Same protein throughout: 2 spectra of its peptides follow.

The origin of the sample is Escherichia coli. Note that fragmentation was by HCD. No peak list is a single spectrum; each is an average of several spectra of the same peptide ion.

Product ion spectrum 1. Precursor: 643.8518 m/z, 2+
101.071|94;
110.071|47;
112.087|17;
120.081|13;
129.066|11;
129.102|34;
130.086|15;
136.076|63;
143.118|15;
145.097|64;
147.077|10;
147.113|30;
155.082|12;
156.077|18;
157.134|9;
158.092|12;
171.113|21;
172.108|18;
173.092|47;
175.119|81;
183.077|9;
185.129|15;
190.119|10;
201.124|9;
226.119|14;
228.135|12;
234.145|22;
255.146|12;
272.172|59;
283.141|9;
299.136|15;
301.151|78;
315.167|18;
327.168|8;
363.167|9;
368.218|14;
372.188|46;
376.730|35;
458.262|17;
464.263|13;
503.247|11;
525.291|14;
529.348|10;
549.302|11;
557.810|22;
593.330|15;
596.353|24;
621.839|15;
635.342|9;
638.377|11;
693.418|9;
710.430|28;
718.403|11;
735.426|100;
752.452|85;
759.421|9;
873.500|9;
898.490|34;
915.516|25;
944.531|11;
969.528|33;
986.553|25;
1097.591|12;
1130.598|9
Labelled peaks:
175.119  y1
272.172  y2
752.452  y6
376.730  y6++
915.516  y7
458.262  y7++
986.553  y8
557.810  y9++
593.330  y10++
173.092  b2
301.151  b3
372.188  b4
158.092  y1-NH3
255.146  y2-NH3
525.291  y4-NH3
638.377  y5-NH3
735.426  y6-NH3
368.218  y6-NH3++
898.490  y7-NH3
969.528  y8-NH3
1097.591  y9-NH3
549.302  y9-NH3++
155.082  b2-H2O
283.141  b3-H2O
145.097  a2
635.342  prec-NH3++
228.135  internal LN
363.167  internal QAY
101.071  Imm-Q
112.087  Imm-R-NH3
136.076  Imm-Y
Putative IDs:
  TAQAYPLNRPR (99%)

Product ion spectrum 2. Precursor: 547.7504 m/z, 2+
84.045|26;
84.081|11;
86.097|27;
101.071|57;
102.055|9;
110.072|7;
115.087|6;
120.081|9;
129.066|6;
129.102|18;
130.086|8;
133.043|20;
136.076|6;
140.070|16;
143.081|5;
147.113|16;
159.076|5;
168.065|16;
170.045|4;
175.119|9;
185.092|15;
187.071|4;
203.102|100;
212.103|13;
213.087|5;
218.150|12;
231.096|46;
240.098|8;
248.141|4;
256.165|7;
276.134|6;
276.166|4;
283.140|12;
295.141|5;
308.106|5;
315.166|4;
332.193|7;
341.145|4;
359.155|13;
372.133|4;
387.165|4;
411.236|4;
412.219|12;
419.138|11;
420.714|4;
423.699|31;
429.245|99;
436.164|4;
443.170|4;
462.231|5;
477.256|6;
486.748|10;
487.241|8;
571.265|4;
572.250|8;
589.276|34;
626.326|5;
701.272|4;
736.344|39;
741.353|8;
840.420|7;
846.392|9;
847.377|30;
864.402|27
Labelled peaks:
147.113  y1
218.150  y2
332.193  y3
429.245  y4
589.276  y5
295.141  y5++
736.344  y6
864.402  y7
231.096  b2
359.155  b3
129.102  y1-H2O
130.086  y1-NH3
315.166  y3-NH3
411.236  y4-H2O
412.219  y4-NH3
572.250  y5-NH3
847.377  y7-NH3
213.087  b2-H2O
341.145  b3-H2O
203.102  a2
212.103  internal PN
248.141  internal QF-CO
276.134  internal QF
283.140  internal PNA
308.106  internal FC[Carbamidomethyl]
372.133  internal C[Carbamidomethyl]PN
436.164  internal QFC[Carbamidomethyl]
443.170  internal C[Carbamidomethyl]PNA
84.045  Imm-E-H2O
84.081  Imm-K-NH3
101.071  Imm-Q
102.055  Imm-E
120.081  Imm-F
133.043  Imm-C(cam)
Putative IDs:
  TEQFC[Carbamidomethyl]PNAK (99%)

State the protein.
Acetolactate synthase isozyme 1 large subunit (ilvB, P08142).

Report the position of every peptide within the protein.
TEQFCPNAK (294-302), TAQAYPLNRPR (398-408).

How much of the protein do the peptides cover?
Covered residues: 20/562 (4%).